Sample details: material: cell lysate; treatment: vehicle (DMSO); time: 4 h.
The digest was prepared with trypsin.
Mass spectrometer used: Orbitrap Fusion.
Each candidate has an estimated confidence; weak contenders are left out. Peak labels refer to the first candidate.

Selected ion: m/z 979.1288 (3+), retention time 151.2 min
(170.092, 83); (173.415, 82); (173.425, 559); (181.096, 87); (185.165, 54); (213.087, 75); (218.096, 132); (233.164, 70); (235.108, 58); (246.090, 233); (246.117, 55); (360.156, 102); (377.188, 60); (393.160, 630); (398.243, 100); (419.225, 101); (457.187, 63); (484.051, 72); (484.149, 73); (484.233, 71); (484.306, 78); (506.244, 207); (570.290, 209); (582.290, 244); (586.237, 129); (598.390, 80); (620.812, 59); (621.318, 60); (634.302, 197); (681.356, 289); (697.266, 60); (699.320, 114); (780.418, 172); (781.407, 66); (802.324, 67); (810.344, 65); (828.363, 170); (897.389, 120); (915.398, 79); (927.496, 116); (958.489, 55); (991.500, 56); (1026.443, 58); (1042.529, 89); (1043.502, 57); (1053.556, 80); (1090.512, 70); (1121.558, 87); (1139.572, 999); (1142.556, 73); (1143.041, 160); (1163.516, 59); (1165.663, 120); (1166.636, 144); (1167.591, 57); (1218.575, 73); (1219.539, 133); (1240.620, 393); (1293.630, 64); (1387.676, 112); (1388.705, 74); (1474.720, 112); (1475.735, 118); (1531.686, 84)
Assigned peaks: 419.23 (y4), 582.29 (y5), 681.36 (y6), 780.42 (y7), 927.50 (y8), 1042.53 (y9), 1139.57 (y10), 570.29 (y10(2+)), 1240.62 (y11), 620.81 (y11(2+)), 1387.68 (y12), 1474.72 (y13), 246.09 (b2), 393.16 (b3), 506.24 (b4), 634.30 (b5), 1219.54 (b10), 1121.56 (y10-H2O), 1143.04 (y20-NH3(2+)), 218.10 (a2), 213.09 (internal PD), 235.11 (internal SF), 360.16 (internal PDF), 586.24 (internal PTEEE), 699.32 (internal PTEEEL), 621.32 (y11(2+)+i), 1475.74 (y13+i)
Peptide: NMFIQPTEEELESFTPDFVVYNASK
Posterior probability: 0.99
Modifications: none
Elemental formula: C133H195N29O44S
Monoisotopic mass: 2934.3633 Da
Mass error: +0.4 ppm
Bond coverage: 15 of 24
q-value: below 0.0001
Observed mass: 2934.365 Da
Order taken from the database: N1-M2, P6-E10, L11-E12, N22-K25